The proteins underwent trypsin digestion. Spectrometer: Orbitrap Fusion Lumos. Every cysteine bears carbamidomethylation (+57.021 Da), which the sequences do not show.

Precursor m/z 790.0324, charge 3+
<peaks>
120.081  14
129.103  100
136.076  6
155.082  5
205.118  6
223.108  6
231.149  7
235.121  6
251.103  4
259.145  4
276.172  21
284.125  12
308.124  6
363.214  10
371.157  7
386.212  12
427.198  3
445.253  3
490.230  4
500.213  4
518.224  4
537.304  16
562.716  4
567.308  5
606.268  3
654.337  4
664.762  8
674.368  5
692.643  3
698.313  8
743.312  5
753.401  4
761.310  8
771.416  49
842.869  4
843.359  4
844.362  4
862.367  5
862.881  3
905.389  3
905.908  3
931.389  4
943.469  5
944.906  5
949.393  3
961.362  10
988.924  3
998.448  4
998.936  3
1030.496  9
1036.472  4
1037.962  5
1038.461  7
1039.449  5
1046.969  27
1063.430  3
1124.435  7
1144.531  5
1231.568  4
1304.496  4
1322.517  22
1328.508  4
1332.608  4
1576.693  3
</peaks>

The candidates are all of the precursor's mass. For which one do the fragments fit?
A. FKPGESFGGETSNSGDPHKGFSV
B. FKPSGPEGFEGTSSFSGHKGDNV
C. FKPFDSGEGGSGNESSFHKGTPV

(A)
Matched fragment ions of the b and y series: 15 for A, 4 for B and 3 for C.

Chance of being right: 99%
Fragment matches:
imm(F)	120.081
y_2	205.118
b_2-NH3	259.145
b_2	276.172
PGE internal	284.125
PHK internal	363.214
PGES internal	371.157
y_7++	386.212
PGESF internal	518.224
y_5	537.304
PHKGF internal	567.308
PHKGFS internal	654.337
y_6	674.368
y_21+++	698.313
y_7-H2O	753.401
y_7	771.416
y_18++	905.389
y_9	943.469
y_20++	998.448
y_10	1030.496
b_10	1036.472
y_21-H2O++	1037.962
y_21-NH3++	1038.461
y_21++	1046.969
y_11	1144.531
y_12	1231.568
y_13	1332.608